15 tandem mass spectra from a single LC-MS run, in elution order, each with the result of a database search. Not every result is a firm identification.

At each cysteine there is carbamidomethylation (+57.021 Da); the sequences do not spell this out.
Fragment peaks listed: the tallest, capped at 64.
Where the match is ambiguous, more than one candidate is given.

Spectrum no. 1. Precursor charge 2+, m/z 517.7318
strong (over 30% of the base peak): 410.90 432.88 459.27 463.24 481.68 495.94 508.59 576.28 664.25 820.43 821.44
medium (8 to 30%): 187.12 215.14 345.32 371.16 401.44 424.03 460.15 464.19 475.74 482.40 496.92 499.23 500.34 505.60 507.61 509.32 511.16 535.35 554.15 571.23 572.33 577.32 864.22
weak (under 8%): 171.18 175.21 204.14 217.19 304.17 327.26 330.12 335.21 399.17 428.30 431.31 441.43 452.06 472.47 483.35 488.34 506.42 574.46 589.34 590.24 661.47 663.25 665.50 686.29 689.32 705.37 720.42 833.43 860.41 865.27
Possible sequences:
* DVN[Deamidated]EIGACR	firm, 99%
Formula: C40H67N13O17S | Bonds covered: 6 of 8
Identified fragments: 175.21 y1, 335.21 y2, 463.24 y4, 576.28 y5, 705.37 y6, 820.43 y7, 410.90 y7(2+), 215.14 b2, 330.12 b3, 459.27 b4, 572.33 b5, 860.41 b8, 187.12 a2, 508.59 p-18(2+), 577.32 y5 M+1, 821.44 y7 M+1

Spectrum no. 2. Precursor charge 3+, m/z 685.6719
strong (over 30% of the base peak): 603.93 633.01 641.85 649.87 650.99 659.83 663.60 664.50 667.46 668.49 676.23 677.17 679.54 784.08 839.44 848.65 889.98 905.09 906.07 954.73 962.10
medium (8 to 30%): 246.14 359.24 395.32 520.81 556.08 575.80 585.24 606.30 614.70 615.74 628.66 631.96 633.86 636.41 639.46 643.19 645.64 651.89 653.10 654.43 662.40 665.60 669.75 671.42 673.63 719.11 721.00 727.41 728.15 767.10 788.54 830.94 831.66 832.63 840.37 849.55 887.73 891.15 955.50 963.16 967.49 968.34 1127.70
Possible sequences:
* MNIELKPTSHDHEFVEK picked at isotope +1	firm, 99%
Formula: C90H140N24O29S | Bonds covered: 13 of 16
Identified fragments: 788.54 y6, 520.81 y8(2+), 1127.70 y9, 614.70 y10(2+), 663.60 y11(2+), 727.41 y12(2+), 784.08 y13(2+), 848.65 y14(2+), 905.09 y15(2+), 603.93 y15(3+), 962.10 y16(2+), 641.85 y16(3+), 246.14 b2, 359.24 b3, 767.10 b13(2+), 889.98 b15(2+), 954.73 b16(2+), 679.54 p-18(3+)

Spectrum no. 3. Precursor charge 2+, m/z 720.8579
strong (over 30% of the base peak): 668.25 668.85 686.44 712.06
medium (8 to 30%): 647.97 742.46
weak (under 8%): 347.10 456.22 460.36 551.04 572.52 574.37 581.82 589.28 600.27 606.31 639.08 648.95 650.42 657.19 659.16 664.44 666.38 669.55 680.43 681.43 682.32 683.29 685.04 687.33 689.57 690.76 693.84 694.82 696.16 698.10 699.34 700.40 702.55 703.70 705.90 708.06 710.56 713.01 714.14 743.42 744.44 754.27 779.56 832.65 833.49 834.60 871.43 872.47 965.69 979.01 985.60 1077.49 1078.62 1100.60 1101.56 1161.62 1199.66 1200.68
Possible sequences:
* QIVN[Deamidated]NEPANLGDR	good, 95%
Formula: C59H97N19O23 | Bonds covered: 6 of 12
Identified fragments: 460.36 y4, 574.37 y5, 742.46 y7, 871.43 y8, 1100.60 y10, 1199.66 y11, 699.34 b6, 647.97 y12-18(2+), 682.32 b6-17, 712.06 p-18(2+), 683.29 b6-17 M+1, 700.40 b6 M+1, 743.42 y7 M+1, 1101.56 y10 M+1, 1200.68 y11 M+1

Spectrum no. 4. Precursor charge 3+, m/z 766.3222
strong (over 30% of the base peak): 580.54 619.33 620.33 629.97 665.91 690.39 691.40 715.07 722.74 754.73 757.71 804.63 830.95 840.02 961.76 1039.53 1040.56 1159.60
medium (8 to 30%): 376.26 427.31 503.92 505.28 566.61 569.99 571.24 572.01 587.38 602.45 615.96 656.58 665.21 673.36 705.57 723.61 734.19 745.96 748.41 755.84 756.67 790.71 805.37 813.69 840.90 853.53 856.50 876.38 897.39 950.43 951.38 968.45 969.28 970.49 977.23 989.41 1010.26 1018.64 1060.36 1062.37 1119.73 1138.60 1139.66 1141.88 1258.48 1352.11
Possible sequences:
* EREGDNDEN[Deamidated]VVADYADQNSR	tentative, 45%
* EREGDN[Deamidated]DENVVADYADQNSR	tentative, 45%
Positional isomers that this scan does not fully resolve.
Identified fragments for the first candidate: 376.26 y3, 619.33 y5, 690.39 y6, 853.53 y7, 427.31 y7(2+), 968.45 y8, 1039.53 y9, 1138.60 y10, 569.99 y10(2+), 587.38 b5, 1060.36 b9, 1159.60 b10, 580.54 b10(2+), 1258.48 b11, 629.97 b11(2+), 665.21 b12(2+), 722.74 b13(2+), 804.63 b14(2+), 840.02 b15(2+), 897.39 b16(2+), 961.76 b17(2+), 1018.64 b18(2+), 1062.37 b19(2+), 950.43 y8-18, 951.38 y8-17, 656.58 b12-18(2+), 830.95 b15-18(2+), 673.36 y6-17 or a6, 1139.66 y10 M+1

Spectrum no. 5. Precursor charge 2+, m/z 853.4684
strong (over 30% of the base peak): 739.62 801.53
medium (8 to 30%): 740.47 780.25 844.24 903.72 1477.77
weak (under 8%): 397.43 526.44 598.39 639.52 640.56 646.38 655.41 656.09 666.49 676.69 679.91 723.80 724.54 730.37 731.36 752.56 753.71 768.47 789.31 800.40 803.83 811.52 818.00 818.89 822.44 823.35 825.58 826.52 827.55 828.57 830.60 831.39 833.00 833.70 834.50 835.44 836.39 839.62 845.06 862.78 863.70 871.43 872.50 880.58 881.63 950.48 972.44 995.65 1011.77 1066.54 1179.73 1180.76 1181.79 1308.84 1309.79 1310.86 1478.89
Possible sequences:
* VKPAENADQILEHLK picked at isotope +1	firm, 98%
Formula: C75H125N21O24 | Bonds covered: 8 of 14
Identified fragments: 397.43 y3, 526.44 y4, 752.56 y6, 880.58 y7, 1180.76 y10, 1309.79 y11, 1477.77 y13, 739.62 y13(2+), 825.58 b8, 1179.73 b11, 1308.84 b12, 780.25 b14(2+), 844.24 p-18(2+), 753.71 y6 M+1, 881.63 y7 M+1, 1181.79 y10 M+1, 1310.86 y11 M+1, 1478.89 y13 M+1

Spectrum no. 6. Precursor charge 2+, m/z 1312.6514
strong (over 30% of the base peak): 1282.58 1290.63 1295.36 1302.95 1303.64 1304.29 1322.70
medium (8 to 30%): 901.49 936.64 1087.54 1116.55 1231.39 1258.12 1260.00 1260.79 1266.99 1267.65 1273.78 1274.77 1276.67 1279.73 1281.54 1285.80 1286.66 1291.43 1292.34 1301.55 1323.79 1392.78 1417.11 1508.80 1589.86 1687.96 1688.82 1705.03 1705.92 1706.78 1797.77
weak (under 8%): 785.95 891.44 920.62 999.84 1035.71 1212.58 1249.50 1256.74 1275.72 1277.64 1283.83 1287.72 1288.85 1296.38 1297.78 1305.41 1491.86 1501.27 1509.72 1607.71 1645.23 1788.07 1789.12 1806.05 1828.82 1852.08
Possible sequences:
* RLETACSTPVGEGMVVYTNNAVVR picked at isotope +1	good, 90%
Formula: C110H183N33O37S2 | Bonds covered: 7 of 23
Identified fragments: 936.64 y8, 1035.71 y9, 1322.70 y12, 1508.80 y14, 1607.71 y15, 1705.03 y16, 1806.05 y17, 1301.55 b12, 1687.96 b16, 1491.86 y14-17, 1589.86 y15-18, 1788.07 y17-18, 901.49 b8-18, 1283.83 b12-18, 891.44 a8, 1087.54 a10, 1302.95 p-18(2+), 1323.79 y12 M+1, 1509.72 y14 M+1, 1688.82 b16 M+1, 1705.92 y16 M+1, 1789.12 y17-18 M+1

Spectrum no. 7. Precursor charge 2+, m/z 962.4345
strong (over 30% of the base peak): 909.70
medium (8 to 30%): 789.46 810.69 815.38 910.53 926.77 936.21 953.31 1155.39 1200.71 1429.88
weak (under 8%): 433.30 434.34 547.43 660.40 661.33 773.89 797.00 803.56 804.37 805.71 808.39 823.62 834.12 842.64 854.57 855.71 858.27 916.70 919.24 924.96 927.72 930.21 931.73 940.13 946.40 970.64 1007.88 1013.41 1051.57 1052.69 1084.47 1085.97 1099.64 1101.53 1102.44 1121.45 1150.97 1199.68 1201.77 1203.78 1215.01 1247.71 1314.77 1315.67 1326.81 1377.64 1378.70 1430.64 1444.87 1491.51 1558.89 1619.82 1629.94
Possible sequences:
* YMAENDTEFYIIN[Deamidated]ATK	fair, 80%
Identified fragments: 434.34 y4, 547.43 y5, 660.40 y6, 823.62 y7, 970.64 y8, 1099.64 y9, 1200.71 y10, 1429.88 y12, 1558.89 y13, 1629.94 y14, 815.38 y14(2+), 1101.53 b9, 1377.64 b11, 808.39 b7-17, 1084.47 b9-17, 953.31 p-18(2+), 661.33 y6 M+1, 1201.77 y10 M+1, 1378.70 b11 M+1

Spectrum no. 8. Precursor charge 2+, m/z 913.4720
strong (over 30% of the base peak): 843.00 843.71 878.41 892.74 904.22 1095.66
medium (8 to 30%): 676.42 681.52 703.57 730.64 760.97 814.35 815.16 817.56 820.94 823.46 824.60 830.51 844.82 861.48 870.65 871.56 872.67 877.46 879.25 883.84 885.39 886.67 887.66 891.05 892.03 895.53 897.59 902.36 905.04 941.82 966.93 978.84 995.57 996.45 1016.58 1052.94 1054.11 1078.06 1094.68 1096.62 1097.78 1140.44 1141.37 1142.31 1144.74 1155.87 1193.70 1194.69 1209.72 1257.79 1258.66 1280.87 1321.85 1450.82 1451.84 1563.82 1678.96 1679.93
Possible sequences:
* RFIQMFGDVVQEIDK picked at isotope +1	firm, 99%
Formula: C82H129N21O24S | Bonds covered: 9 of 14
Identified fragments: 830.51 y7, 676.42 b5, 823.46 b6, 995.57 b8, 1094.68 b9, 1193.70 b10, 1321.85 b11, 1450.82 b12, 1563.82 b13, 1678.96 b14, 904.22 p-18(2+), 824.60 b6 M+1, 996.45 b8 M+1, 1451.84 b12 M+1, 1679.93 b14 M+1

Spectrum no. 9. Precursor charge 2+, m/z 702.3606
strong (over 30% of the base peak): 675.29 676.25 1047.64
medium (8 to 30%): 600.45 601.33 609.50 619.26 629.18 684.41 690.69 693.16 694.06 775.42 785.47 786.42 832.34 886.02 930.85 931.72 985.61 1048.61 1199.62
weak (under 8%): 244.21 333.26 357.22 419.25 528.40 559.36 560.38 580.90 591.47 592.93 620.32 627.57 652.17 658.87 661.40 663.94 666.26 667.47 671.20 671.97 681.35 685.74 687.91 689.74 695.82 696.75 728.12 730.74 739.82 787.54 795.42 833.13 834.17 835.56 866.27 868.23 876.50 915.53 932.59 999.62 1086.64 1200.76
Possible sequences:
* DAGLN[Deamidated]FRPITLGE	firm, 99%
Formula: C62H98N16O21 | Bonds covered: 8 of 12
Identified fragments: 419.25 y4, 785.47 y7, 1047.64 y9, 580.90 y10(2+), 609.50 y11(2+), 244.21 b3, 357.22 b4, 619.26 b6, 775.42 b7, 985.61 b9, 1086.64 b10, 1199.62 b11, 915.53 y8-17, 600.45 b11(2+) or y11-18(2+), 629.18 y6 or b12(2+), 693.16 p-18(2+), 620.32 b6 M+1, 1048.61 y9 M+1, 1200.76 b11 M+1

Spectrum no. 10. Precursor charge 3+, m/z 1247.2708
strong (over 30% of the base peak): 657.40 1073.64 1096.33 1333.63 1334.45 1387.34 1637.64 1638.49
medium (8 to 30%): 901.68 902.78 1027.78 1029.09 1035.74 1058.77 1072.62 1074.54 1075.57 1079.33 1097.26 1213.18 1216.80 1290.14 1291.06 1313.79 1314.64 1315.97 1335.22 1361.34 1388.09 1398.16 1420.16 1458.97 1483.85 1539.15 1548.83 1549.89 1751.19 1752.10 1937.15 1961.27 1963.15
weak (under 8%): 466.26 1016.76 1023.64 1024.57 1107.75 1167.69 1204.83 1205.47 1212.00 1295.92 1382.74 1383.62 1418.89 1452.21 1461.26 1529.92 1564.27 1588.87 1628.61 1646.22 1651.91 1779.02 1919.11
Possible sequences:
* HTAGVPVIGICGGYQILGDEICDPHCVESTVGSIK picked at isotope +1	good, 90%
Formula: C160H256N44O53S3 | Bonds covered: 8 of 34
Identified fragments: 1079.33 y10, 1216.80 y11, 1313.79 y12, 657.40 y12(2+), 1058.77 y19(2+), 1539.15 y28(2+), 1637.64 y30(2+), 1751.19 y33(2+), 1167.69 y33(3+), 466.26 b5, 1382.74 b14, 1314.64 y12 M+1, 1383.62 b14 M+1

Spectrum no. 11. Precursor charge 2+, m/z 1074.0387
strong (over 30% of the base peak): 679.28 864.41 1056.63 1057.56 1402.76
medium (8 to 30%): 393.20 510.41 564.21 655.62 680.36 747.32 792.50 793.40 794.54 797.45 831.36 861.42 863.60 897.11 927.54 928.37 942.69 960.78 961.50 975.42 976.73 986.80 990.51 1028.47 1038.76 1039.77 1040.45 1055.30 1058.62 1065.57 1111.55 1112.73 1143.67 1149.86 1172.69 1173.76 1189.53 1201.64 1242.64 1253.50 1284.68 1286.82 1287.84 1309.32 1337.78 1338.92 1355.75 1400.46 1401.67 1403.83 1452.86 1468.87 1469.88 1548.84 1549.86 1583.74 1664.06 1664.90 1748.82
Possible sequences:
* LLQEN[Deamidated]FDNVPLALDTANMK	fair, 75%
* LLQENFDN[Deamidated]VPLALDTANMK	speculative, 10%
* LLQ[Deamidated]ENFDNVPLALDTANMK	speculative, 5%
Positional isomers that this scan does not fully resolve.
Identified fragments for the first candidate: 564.21 y5, 679.28 y6, 792.50 y7, 863.60 y8, 976.73 y9, 1172.69 y11, 1286.82 y12, 1401.67 y13, 1548.84 y14, 1664.06 y15, 897.11 y16(2+), 861.42 b7, 975.42 b8, 1284.68 b11, 1355.75 b12, 1468.87 b13, 1583.74 b14, 1337.78 b12-18, 1056.63 b9-18 or y10-17, 680.36 y6 M+1, 1287.84 y12 M+1

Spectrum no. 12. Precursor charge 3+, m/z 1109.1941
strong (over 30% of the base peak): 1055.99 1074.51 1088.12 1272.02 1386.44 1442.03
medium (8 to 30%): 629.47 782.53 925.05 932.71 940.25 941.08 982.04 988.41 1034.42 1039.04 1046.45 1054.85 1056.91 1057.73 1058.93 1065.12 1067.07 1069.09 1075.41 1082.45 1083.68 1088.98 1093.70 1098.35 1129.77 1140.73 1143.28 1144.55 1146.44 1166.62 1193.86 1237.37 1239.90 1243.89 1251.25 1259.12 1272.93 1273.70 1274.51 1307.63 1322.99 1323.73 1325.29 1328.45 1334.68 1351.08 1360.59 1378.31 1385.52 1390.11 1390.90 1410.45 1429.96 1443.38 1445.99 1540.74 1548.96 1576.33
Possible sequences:
* MPNVINIPHLGASTPESEEN[Deamidated]CAVM[Oxidation]AVEELR picked at isotope +1	tentative, 50%
Identified fragments: 1034.42 y18(2+), 1098.35 y20(2+), 1272.02 y23(2+), 1385.52 y25(2+), 1442.03 y26(2+), 1548.96 y28(2+), 782.53 b7, 1129.77 b10, 629.47 b12(2+), 1390.11 b26(2+)

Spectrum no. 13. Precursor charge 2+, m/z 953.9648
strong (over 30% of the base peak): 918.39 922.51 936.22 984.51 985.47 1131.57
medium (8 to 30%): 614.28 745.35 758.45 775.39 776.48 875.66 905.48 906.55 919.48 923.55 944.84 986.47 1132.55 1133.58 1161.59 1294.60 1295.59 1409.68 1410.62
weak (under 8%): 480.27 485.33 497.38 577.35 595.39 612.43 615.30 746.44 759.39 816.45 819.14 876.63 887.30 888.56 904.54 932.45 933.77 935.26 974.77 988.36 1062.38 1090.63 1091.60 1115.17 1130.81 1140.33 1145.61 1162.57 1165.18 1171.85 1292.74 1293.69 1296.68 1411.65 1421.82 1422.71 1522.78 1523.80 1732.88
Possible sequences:
* GVLNLDYFPAAMEFYR picked at isotope +1	firm, 99%
Formula: C90H128N20O24S | Bonds covered: 11 of 15
Identified fragments: 485.33 y3, 614.28 y4, 745.35 y5, 816.45 y6, 887.30 y7, 984.51 y8, 1131.57 y9, 1294.60 y10, 1409.68 y11, 1522.78 y12, 875.66 y14(2+), 497.38 b5, 612.43 b6, 775.39 b7, 922.51 b8, 1090.63 b10, 1161.59 b11, 1292.74 b12, 1421.82 b13, 1732.88 y14-17, 480.27 b5-17, 595.39 b6-17, 758.45 b7-17, 904.54 b8-18, 905.48 b8-17, 615.30 y4 M+1, 746.44 y5 M+1, 759.39 b7-17 M+1, 776.48 b7 M+1, 906.55 b8-17 M+1, 923.55 b8 M+1, 985.47 y8 M+1, 1091.60 b10 M+1, 1132.55 y9 M+1, 1162.57 b11 M+1, 1293.69 b12 M+1, 1295.59 y10 M+1, 1410.62 y11 M+1, 1422.71 b13 M+1, 1523.80 y12 M+1

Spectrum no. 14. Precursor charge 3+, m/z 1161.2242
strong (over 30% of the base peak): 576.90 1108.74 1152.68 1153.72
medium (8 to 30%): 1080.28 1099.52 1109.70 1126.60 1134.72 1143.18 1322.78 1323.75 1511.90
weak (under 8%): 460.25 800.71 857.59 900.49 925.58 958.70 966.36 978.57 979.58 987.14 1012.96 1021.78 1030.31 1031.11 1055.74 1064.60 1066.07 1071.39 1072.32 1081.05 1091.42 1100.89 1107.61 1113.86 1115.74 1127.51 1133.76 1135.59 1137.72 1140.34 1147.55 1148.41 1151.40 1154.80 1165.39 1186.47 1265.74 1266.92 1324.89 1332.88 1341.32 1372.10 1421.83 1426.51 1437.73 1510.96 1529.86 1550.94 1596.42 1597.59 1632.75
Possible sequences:
* ADGDDEAHPYDADFINALEVGLPPTGGLGIGIDR picked at isotope +1	fair, 75%
* ADGDDEAHPYDADFIN[Deamidated]ALEVGLPPTGGLGIGIDR	speculative, 15%
Deamidation and a 13C precursor both add about 1 Da.
Identified fragments for the first candidate: 460.25 y4, 857.59 y9, 958.70 y10, 1152.68 y12, 576.90 y12(2+), 1265.74 y13, 1322.78 y14, 1421.83 y15, 1550.94 y16, 1071.39 b10, 1186.47 b11, 1632.75 b15, 1108.74 b21(2+), 1341.32 b26(2+), 1596.42 b32(2+), 1134.72 y12-18, 1099.52 b21-18(2+), 1080.28 b20(2+) or y31(3+), 1072.32 b10 M+1, 1153.72 y12 M+1, 1266.92 y13 M+1, 1323.75 y14 M+1

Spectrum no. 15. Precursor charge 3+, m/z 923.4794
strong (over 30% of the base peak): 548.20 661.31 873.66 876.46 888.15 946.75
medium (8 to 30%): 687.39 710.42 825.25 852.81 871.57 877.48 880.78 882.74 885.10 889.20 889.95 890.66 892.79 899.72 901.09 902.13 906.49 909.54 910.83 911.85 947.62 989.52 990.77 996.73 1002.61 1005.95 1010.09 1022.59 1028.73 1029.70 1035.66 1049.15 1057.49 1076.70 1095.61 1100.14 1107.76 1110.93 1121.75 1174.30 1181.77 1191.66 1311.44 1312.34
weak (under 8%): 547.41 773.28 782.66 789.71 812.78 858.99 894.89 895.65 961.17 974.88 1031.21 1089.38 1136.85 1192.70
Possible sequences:
* YELPFLLLSDPETQVIQAYDVWK picked at isotope +1	firm, 99%
Formula: C132H195N27O38 | Bonds covered: 11 of 22
Identified fragments: 547.41 y4, 710.42 y5, 909.54 y7, 1022.59 y8, 1121.75 y9, 889.95 y15(2+), 946.75 y16(2+), 1181.77 y20(2+), 876.46 b7, 989.52 b8, 1076.70 b9, 1191.66 b10, 873.66 b15(2+), 1029.70 b18(2+), 1311.44 b22(2+), 877.48 b7 M+1, 1192.70 b10 M+1

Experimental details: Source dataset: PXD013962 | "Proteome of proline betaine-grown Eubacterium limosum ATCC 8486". Sample species: Eubacterium limosum. Recorded for this sample: strain: ATCC 8486; material: cells; medium: defined medium with 50 mM proline betaine; treatment: growth substrate proline betaine. The digestion used trypsin. Instrument of acquisition: Orbitrap Fusion. Fragment masses are of low resolution, good to about 0.5 m/z.